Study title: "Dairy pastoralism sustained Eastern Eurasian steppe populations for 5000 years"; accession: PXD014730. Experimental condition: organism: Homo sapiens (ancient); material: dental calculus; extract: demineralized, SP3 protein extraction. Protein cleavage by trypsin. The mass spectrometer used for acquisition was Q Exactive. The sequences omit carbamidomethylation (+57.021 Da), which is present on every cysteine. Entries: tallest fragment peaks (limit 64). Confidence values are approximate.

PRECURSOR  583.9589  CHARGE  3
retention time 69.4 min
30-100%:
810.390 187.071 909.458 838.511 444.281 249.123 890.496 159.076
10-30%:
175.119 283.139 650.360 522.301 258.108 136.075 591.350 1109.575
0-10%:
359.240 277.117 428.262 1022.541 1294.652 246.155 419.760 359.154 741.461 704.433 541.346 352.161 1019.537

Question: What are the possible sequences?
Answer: N(deam)AATPGQSLVCQYLAR
Assignment confidence: fairly high

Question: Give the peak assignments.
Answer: [(136.075, "imm. Y"), (159.076, "a2+"), (175.119, "y1+"), (187.071, "b2+"), (246.155, "y2+"), (258.108, "b3+"), (283.139, "internal-PGQ"), (359.154, "b4+"), (359.240, "y3+"), (522.301, "y4+"), (650.360, "y5+"), (810.390, "y6+"), (909.458, "y7+"), (1022.541, "y8+"), (1109.575, "y9+"), (1294.652, "y11+")]

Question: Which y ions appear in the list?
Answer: y1, y2, y3, y4, y5, y6, y7, y8, y9 and y11.

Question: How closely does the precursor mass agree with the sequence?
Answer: Error +1.9 ppm vs. calculated m/z 583.9578.

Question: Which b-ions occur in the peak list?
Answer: b2, b3 and b4.